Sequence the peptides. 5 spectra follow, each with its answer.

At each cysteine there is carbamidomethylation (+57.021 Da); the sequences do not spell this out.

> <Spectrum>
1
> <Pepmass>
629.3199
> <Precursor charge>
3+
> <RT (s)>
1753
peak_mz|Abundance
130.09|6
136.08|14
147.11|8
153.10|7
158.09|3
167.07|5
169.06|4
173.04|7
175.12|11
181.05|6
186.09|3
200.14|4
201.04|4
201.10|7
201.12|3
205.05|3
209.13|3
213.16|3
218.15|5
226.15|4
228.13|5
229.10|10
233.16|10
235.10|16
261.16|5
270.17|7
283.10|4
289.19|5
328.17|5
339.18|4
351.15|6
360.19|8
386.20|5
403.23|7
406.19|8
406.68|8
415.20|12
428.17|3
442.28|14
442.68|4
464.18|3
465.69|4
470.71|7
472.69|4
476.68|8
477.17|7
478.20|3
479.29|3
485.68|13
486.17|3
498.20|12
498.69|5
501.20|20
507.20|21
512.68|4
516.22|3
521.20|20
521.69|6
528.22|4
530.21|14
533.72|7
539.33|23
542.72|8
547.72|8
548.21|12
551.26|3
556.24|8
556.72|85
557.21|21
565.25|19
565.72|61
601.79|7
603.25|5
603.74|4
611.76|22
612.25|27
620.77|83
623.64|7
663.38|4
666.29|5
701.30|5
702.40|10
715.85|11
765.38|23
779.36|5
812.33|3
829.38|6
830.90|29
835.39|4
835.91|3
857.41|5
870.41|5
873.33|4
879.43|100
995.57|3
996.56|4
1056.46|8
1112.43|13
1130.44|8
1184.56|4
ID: KPMVVETFTEYPPLGR plus a sodium ion in place of a proton (+21.982 Da), site not determined
Confidence: 0.90
Marked peaks: 879.43: y15(2+) | 830.90: y14(2+) | 539.33: y5 | 765.38: y13(2+) | 442.28: y4 | 136.08: immonium Y | 175.12: y1 | 715.85: y12(2+) | 702.40: y6 | 601.79: y10(2+) | 623.64: precursor-NH3(3+) | 270.17: y5(2+) | 328.17: internal-PMV | 339.18: b3-H2O | 226.15: b2 | 1184.56: b10 | 209.13: b2-NH3 | 158.09: y1-NH3

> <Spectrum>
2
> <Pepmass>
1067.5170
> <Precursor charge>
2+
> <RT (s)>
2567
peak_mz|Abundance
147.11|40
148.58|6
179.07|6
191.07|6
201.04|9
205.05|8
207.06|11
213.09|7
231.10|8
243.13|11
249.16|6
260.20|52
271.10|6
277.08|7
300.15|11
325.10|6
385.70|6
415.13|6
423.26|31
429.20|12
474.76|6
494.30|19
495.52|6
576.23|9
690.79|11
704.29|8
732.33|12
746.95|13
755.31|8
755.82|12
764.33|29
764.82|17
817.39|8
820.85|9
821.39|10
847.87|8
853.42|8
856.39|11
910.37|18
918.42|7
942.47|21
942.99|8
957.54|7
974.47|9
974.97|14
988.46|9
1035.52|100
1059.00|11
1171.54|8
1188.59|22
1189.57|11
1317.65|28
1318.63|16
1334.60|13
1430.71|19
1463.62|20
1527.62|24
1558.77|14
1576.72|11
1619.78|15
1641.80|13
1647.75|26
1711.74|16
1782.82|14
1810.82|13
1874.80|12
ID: ADLEM[Oxidation]QIESLTEELAYLK, carrying a sodium ion in place of a proton (+21.982 Da) at an undetermined site
Confidence: 0.90
Marked peaks: 1035.52: precursor-CH4SO(2+) | 260.20: y2 | 147.11: y1 | 423.26: y3 | 1317.65: y11 | 1527.62: b13 | 1188.59: y10 | 942.47: y16-CH4SO(2+) | 494.30: y4 | 1711.74: b15 | 974.97: y16(2+) iso1 | 1558.77: y13 | 1810.82: b16-CH4SO | 1334.60: b12-CH4SO | 429.20: b4 | 1874.80: b16 | 300.15: b3 | 1059.00: precursor-NH3(2+) | 1576.72: b14-CH4SO | 974.47: y16(2+) | 576.23: b5 | 853.42: y14(2+) | 704.29: b6

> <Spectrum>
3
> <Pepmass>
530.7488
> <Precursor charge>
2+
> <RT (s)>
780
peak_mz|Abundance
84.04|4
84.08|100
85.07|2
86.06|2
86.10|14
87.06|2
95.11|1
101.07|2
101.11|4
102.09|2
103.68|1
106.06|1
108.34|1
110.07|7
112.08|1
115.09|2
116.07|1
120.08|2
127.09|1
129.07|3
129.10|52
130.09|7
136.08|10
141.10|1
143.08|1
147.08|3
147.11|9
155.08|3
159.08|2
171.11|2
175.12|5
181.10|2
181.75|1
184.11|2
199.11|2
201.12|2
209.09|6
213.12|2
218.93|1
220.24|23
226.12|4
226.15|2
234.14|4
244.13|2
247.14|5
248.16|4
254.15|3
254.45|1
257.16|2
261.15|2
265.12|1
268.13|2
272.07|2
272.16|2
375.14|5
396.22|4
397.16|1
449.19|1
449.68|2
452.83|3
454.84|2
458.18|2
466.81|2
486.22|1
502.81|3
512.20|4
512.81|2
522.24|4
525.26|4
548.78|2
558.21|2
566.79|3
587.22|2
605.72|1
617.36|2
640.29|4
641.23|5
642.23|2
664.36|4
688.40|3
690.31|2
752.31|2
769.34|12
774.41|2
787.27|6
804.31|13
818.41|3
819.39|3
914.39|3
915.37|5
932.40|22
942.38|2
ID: KYEDEINK with a sodium ion in place of a proton (+21.982 Da); the site is not settled
Confidence: 0.90
Marked peaks: 84.08: immonium K-NH3 | 129.10: y1-H2O | 932.40: y7 | 86.10: immonium L/I | 769.34: y6 | 136.08: immonium Y | 147.11: y1 | 130.09: y1-NH3 | 915.37: y7-NH3 | 522.24: precursor-NH3(2+) | 525.26: y4 | 84.04: immonium E-H2O | 101.11: a1 | 640.29: y5 | 914.39: b7 | 87.06: immonium N | 458.18: y7-NH3(2+) | 244.13: y2-NH3 | 752.31: y6-NH3 | 261.15: y2 | 449.19: b7-NH3(2+)

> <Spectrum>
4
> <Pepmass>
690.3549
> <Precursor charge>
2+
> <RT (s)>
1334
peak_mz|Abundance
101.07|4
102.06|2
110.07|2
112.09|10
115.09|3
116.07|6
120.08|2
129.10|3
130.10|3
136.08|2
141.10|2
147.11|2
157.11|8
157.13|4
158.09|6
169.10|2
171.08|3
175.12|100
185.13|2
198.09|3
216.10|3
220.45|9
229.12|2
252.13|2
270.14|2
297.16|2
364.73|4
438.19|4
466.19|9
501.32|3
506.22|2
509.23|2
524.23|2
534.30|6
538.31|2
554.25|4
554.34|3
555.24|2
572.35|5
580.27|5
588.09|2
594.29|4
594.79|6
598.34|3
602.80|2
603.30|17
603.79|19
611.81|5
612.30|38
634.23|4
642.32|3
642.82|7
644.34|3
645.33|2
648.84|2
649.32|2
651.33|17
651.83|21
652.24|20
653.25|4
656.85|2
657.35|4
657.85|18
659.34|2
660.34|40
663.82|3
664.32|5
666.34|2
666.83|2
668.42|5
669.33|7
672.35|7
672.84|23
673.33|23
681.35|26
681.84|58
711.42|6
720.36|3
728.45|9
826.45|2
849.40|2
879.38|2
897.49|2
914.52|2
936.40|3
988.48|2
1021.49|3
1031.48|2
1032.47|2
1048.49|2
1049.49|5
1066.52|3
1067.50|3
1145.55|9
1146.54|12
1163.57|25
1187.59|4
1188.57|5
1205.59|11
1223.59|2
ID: QSVEADINGLRR with a sodium ion in place of a proton (+21.982 Da); the site is not settled
Confidence: 0.90
Marked peaks: 175.12: y1 | 681.84: precursor-NH3(2+) | 681.35: precursor-H2O(2+) | 603.30: b11(2+) | 1205.59: b11 | 112.09: immonium R-NH3 | 466.19: b4 | 728.45: y6 | 157.11: y1-H2O | 158.09: y1-NH3 | 594.79: b11-NH3(2+) | 711.42: y6-NH3 | 1188.57: b11-NH3 | 1049.49: b10 | 1187.59: b11-H2O | 101.07: a1 | 364.73: y6(2+) | 594.29: b11-H2O(2+) | 438.19: a4 | 198.09: b2-H2O | 216.10: b2 | 598.34: y5-NH3 | 501.32: y4 | 936.40: b9 | 1021.49: a10 | 897.49: y8-NH3 | 879.38: b8 | 297.16: b3-H2O | 826.45: y7-NH3 | 1031.48: b10-H2O | 914.52: y8 | 1032.47: b10-NH3

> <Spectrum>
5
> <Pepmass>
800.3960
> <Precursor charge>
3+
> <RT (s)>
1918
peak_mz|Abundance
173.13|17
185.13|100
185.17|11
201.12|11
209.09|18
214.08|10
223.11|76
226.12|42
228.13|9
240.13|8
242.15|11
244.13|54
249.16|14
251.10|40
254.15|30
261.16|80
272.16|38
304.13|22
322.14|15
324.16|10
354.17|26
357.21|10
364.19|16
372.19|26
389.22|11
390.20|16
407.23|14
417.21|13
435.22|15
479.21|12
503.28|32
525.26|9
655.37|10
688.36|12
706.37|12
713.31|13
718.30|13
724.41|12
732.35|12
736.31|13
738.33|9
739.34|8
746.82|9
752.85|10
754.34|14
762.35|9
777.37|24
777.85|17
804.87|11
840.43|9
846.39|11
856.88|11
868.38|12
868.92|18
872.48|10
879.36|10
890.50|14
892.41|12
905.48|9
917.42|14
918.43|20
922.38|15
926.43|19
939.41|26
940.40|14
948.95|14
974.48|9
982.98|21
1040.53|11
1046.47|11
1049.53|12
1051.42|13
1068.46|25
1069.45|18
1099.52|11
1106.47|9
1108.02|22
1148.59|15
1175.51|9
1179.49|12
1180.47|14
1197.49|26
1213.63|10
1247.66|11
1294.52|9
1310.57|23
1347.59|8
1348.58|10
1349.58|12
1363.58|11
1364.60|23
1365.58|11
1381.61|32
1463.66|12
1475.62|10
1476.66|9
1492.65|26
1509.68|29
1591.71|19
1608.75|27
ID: LASYLDKVQALEEANNDLENK + a sodium ion in place of a proton (+21.982 Da) (site open)
Confidence: 0.90
Marked peaks: 185.13: b2 | 261.16: y2 | 223.11: internal-SY-CO | 244.13: y2-NH3 | 251.10: internal-SY | 272.16: b3 | 503.28: y4 | 1381.61: y12 | 254.15: b3-H2O | 1509.68: y13 | 1608.75: y14 | 939.41: y8 | 372.19: y3-H2O | 1197.49: y10 | 1492.65: y13-NH3 | 1068.46: y9 | 1364.60: y12-NH3 | 1310.57: y11 | 1108.02: y19(2+) | 304.13: internal-ASY-H2O | 982.98: y17(2+) | 1591.71: y14-NH3 | 926.43: y16(2+) | 868.92: y15(2+) | 364.19: internal-SYL | 390.20: y3 | 322.14: internal-ASY | 922.38: y8-NH3 | 435.22: b4 | 948.95: b17(2+) | 917.42: y16-H2O(2+) | 1180.47: y10-NH3 | 754.34: y6 | 407.23: a4 | 890.50: b8 | 736.31: y6-H2O | 417.21: b4-H2O | 1051.42: y9-NH3 | 1179.49: y10-H2O | 479.21: internal-SYLD | 868.38: y7 | 1099.52: y19-NH3(2+) | 804.87: y14(2+) | 357.21: internal-LDK | 872.48: b8-H2O | 746.82: y13-NH3(2+) | 974.48: y17-NH3(2+) | 228.13: internal-VQ

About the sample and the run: Sample from Plasmodium falciparum 3D7. Saponin-isolated parasites lysed in NP-40 buffer; GFP-Trap immunoprecipitation; SDS elution, short SDS-PAGE stacking, in-gel trypsin digestion; LC-MS/MS on Q Exactive HF with HCD fragmentation. Cleaved with trypsin. The instrument was Q Exactive HF, and the fragmentation method was HCD.